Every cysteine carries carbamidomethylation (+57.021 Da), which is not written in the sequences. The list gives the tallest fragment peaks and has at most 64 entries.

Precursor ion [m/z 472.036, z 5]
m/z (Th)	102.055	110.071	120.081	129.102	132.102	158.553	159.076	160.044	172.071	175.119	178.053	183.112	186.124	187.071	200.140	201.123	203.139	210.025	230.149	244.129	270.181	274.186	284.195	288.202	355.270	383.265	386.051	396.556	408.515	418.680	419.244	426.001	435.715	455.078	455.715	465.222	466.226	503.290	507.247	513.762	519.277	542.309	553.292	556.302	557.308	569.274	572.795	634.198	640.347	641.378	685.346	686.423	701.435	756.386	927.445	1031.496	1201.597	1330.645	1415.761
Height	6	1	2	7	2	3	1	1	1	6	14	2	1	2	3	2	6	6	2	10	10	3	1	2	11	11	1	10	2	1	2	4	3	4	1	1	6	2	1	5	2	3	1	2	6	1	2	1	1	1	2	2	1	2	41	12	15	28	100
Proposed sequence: KVEADCRATLGEVGNAEHMLR
Match probability: 99%
Molecular formula: C96H162N32O33S2
Calculated mass: 2355.1423 Da
Explained intensity: 35%
Backbone bonds with an ion: 12 of 20
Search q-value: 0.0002
Taxon: Escherichia coli
Peaks accounted for: 102.055 -> imm. E, 110.071 -> imm. H, 175.119 -> y1, 288.202 -> y2, 419.244 -> y3, 435.715 -> y7²⁺, 455.715 -> y8-NH3²⁺, 507.247 -> b9-H2O²⁺, 513.762 -> y9²⁺, 556.302 -> y4, 569.274 -> y10-H2O²⁺, 572.795 -> b10²⁺, 685.346 -> y5, 756.386 -> y6, 927.445 -> y8, 1031.496 -> b9, 1201.597 -> b11, 1330.645 -> b12

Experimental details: Biological source: Escherichia coli. The sample: strain: chi1488 (minicell-producing); material: minicells (cell poles); extract: anti-GFP pull-down of MS2-GFP-bound RNA, on-bead tryptic digest. Proteins were digested with trypsin. MS/MS acquired on Q Exactive Plus. Charge deconvolution was applied to those fragments whose charge was readable.